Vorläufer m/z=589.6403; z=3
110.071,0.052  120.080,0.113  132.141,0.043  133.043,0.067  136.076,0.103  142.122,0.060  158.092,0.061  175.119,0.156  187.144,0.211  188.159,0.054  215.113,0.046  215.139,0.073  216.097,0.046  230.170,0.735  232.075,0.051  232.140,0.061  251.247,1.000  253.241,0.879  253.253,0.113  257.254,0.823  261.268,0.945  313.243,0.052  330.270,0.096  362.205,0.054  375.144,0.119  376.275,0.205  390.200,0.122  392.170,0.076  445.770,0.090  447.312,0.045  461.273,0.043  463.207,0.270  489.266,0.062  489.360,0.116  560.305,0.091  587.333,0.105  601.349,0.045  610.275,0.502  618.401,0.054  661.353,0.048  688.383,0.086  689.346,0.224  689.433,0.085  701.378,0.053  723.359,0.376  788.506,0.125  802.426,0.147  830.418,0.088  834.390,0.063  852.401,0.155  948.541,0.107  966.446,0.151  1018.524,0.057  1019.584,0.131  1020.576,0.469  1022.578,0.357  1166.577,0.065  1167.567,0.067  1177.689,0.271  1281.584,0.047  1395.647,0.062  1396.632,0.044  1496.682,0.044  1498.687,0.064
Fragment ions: 175.119 [y1], 232.140 [y2], 392.170 [y3], 463.207 [y4], 610.275 [y5], 723.359 [y6], 852.401 [y7], 966.446 [y8], 215.139 [b2], 158.092 [y1-NH3], 215.113 [y2-NH3], 375.144 [y3-NH3], 834.390 [y7-H2O], 187.144 [a2], 390.200 [int(ELF)], 587.333 [int(NDK[TMT6plex])], 601.349 [int(K[TMT6plex]NE)], 688.383 [int(TNDK[TMT6plex])], 701.378 [int(NDK[TMT6plex]N)], 120.080 [imm(F)], 133.043 [imm(C(cam))], 230.170 [tag ion]
Putative peptide: ITNDK[TMT6plex]NELFAC[Carbamidomethyl]GR
Confidence: 99%
Mods: a TMT 6/10/11-plex tag on K5 and carbamidomethylation on C11; Theoretical neutral mass: 1765.8984 Da; Mass error: +0.4 ppm; Protein's organism: Mytilus galloprovincialis; Neutral mass: 1765.899 Da; Order taken from the database: I1-T2, N3-K5

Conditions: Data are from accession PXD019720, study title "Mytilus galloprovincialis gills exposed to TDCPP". Organism(s): Mytilus galloprovincialis. Experimental condition: run type: fraction series; material: gills; mixed conditions: control, solvent control (acetone) and TDCPP 10 µg/L at 7 and 28 days; extract: high pH reversed-phase peptide fraction; fraction: fraction 4. Protein digestion was performed with trypsin. Spectra were acquired on LTQ Orbitrap Elite.